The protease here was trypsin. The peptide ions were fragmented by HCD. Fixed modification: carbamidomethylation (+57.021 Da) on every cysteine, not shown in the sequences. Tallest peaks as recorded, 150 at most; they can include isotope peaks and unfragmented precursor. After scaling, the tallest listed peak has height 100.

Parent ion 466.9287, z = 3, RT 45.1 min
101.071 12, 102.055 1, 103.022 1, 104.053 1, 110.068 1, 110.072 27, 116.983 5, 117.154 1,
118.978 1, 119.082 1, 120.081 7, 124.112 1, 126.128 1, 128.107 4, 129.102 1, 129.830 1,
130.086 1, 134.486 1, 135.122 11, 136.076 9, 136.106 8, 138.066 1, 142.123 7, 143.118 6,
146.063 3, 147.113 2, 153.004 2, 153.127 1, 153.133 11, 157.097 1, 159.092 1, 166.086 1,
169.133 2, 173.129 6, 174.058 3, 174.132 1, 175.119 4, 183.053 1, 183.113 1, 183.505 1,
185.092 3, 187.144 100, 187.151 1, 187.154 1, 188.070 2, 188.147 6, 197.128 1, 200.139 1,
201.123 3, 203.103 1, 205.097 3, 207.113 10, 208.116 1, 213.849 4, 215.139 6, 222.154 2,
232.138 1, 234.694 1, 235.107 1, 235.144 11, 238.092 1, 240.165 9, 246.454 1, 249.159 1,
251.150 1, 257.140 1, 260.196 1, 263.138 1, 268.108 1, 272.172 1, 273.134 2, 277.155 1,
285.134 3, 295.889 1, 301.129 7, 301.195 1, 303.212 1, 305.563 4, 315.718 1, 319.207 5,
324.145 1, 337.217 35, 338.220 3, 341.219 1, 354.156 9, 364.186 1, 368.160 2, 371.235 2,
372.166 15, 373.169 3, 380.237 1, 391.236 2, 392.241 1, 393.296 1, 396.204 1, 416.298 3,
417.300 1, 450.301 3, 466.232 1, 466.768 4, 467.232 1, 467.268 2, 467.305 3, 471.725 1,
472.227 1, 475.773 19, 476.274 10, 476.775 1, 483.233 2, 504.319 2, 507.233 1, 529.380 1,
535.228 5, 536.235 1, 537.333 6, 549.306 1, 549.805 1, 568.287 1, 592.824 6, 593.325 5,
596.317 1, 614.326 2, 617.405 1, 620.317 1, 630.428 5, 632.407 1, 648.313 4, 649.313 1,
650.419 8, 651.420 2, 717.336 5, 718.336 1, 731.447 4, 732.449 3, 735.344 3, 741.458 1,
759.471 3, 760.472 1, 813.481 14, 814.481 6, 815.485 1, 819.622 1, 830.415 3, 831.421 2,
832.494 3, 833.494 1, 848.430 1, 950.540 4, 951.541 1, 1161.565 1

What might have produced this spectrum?
TISFHYLSLPSK[Label:13C(6)]
ID confidence: high, 99%
Next best: none found

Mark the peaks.
187.14 a2; 337.22 y3; 110.07 imm(H); 475.77 y8++; 372.17 internal SFH; 813.48 y7; 153.13 y1; 135.12 y1-H2O; 207.11 internal SF-CO; 476.27 y8++ 13C; 240.17 y2; 354.16 internal SFH-H2O; 136.08 imm(Y); 650.42 y6; 136.11 y1-NH3; 301.13 internal HY; 120.08 imm(F); 173.13 internal IS-CO; 215.14 b2; 592.82 y10++; 814.48 y7 13C; 537.33 y5; 535.23 internal SFHY; 319.21 y3-H2O; 593.33 y10++ 13C; 950.54 y8; 450.30 y4; 338.22 y3 13C; 201.12 internal IS; 185.09 internal PS; 285.13 internal FH; 373.17 internal SFH 13C; 273.13 internal HY-CO; 222.15 y2-H2O; 651.42 y6 13C; 815.49 y7 13C2; 476.78 y8++ 13C2; 568.29 b5-H2O; 549.31 y9++; 364.19 internal YLS; 277.16 internal YL; 951.54 y8 13C; 157.10 internal PS-CO; 249.16 internal YL-CO; 549.81 y9++ 13C; 235.11 internal SF; 197.13 b2-H2O; 174.13 internal IS-CO 13C; 208.12 internal SF-CO 13C; 257.14 internal FH-CO; 632.41 y6-H2O; 536.24 internal SFHY 13C; 183.11 internal IS-H2O

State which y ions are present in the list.
y1, y2, y3, y4, y5, y6, y7, y8, y9 and y10.